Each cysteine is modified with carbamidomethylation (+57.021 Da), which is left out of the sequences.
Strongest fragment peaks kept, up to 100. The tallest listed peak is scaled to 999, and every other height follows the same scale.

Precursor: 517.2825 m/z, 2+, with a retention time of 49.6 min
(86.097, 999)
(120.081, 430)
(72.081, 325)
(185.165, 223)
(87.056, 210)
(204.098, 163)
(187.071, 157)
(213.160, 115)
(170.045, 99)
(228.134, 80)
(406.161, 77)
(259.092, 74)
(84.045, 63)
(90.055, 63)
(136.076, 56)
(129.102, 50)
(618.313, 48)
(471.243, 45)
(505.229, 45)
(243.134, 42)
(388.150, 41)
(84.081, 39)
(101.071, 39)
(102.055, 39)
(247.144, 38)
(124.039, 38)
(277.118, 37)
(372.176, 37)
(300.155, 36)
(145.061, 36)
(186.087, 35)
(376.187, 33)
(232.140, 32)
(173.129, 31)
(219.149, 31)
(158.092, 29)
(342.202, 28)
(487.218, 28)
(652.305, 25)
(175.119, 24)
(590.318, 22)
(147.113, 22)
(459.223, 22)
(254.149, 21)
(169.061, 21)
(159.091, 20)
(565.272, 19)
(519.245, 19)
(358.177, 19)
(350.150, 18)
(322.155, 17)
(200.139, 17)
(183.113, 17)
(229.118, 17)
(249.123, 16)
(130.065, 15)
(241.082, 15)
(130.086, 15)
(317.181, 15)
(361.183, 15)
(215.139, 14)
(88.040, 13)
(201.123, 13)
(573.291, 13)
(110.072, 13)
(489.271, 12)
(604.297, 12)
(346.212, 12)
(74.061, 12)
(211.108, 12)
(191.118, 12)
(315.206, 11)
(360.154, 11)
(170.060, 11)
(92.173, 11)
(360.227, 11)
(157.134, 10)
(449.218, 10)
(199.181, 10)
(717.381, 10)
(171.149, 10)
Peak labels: 90.06 y(1)+; 204.10 y(2)+; 317.18 y(3)+; 213.16 b(2)+; 342.20 b(3)+; 471.24 b(4)+; 618.31 b(5)+; 717.38 b(6)+; 186.09 y(2)-H2O+; 187.07 y(2)-NH3+; 300.16 y(3)-NH3+; 185.17 a(2)+; 590.32 a(5)+; 200.14 internal-LN-CO; 215.14 internal-IE-CO; 219.15 internal-FV-CO; 228.13 internal-LN; 241.08 internal-EE-H2O; 243.13 internal-IE; 247.14 internal-FV; 249.12 internal-EF-CO; 259.09 internal-EE; 277.12 internal-EF; 358.18 internal-EFV-H2O; 360.23 internal-FVL; 372.18 internal-IEE; 376.19 internal-EFV; 388.15 internal-EEF-H2O; 406.16 internal-EEF; 489.27 internal-EFVL; 505.23 internal-EEFV; 519.25 internal-IEEF; 72.08 imm V; 84.05 imm E-H2O; 86.10 imm L/I; 87.06 imm N; 102.06 imm E; 120.08 imm F
Sequence: VIEEFVLNA (0.99)
Chemical formula: C48H76N10O15
Theoretical neutral mass: 1032.5492 Da
Precursor error: +1.2 ppm
Cleavages seen: 7 of 8
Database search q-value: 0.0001
Protein: Phosphatase (yidA, B6EQW3)
Measured neutral mass: 1032.550 Da
Residues the ladder does not order: V1-I2
Looks chimeric with: WYVVQAFSGFEGR/3 at m/z 515.92, with 175.12 y(1)+; 232.14 y(2)+; 350.15 b(2)+; 361.18 y(3)+; 449.22 b(3)+; 565.27 y(5)+; 652.31 y(6)+

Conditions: Sample organism: Aliivibrio salmonicida LFI1238. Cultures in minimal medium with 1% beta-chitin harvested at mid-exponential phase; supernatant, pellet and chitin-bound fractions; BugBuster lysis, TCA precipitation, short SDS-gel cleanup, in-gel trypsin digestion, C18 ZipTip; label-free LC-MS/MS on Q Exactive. Recorded for this sample: strain: LFI1238; medium: minimal medium with 1% beta-chitin as sole carbon source; time: mid-exponential phase. The proteins had been digested by trypsin. The mass spectrometer used was Q Exactive, with HCD as the fragmentation method.